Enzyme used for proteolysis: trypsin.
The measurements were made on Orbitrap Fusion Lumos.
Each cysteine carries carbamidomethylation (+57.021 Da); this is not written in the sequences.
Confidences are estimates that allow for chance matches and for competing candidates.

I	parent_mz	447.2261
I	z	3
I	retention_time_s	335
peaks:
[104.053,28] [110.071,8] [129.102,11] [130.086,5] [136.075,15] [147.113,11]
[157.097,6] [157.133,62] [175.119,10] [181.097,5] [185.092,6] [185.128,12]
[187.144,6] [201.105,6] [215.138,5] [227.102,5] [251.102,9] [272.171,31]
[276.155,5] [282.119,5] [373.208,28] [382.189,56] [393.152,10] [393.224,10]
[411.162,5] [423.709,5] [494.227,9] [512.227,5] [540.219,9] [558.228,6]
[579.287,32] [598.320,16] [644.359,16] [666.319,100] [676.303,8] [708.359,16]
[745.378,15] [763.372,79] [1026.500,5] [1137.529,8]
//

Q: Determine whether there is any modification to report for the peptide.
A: None to report.

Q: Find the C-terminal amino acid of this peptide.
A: Lysine (K).

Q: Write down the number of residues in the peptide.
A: 12 residues long.

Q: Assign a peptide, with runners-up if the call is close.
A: ALESGHFPQPEK
Confidence in the match: almost certain, 99%

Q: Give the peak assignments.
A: {"y1 +K": 147.113, "y2 +E": 276.155, "y3 +P": 373.208, "y5 +PQ": 598.320, "y9": 1026.500, "b2 +AL": 185.128, "y1-H2O": 129.102, "y1-NH3": 130.086, "y10-H2O": 1137.529, "a2": 157.133, "int(SGH)": 282.119, "int(HFP)": 382.189, "int(ESGH)": 411.162, "imm(H)": 110.071}

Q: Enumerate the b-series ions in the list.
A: b2.